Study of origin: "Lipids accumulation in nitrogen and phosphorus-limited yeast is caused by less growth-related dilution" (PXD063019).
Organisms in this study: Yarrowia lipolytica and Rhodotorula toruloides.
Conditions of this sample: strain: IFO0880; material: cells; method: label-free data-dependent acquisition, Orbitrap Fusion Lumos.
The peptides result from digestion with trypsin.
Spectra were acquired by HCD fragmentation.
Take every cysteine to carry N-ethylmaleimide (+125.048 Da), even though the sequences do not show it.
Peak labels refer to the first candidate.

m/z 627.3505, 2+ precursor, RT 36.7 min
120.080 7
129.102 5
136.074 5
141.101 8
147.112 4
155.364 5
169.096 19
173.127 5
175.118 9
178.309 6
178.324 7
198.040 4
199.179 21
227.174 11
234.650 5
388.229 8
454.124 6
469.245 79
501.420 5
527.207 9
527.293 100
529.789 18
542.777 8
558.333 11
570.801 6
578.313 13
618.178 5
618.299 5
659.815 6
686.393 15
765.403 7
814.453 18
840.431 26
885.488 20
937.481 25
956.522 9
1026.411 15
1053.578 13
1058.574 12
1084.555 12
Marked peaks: {"175.118": "y1", "388.229": "y4", "558.333": "y6", "686.393": "y7", "814.453": "y8", "885.488": "y9", "956.522": "y10", "1053.578": "y11", "527.293": "y11^2", "570.801": "y12^2", "173.127": "a2"}
Leading candidate: ISPAAQQAVAAAR
Posterior probability: 99%
Mods: none
Elemental formula: C53H92N18O17
Calculated mass: 1252.6888 Da
Precursor error: -1.9 ppm
Backbone bonds with an ion: 9 of 12
Residues the ladder does not order: A8-V9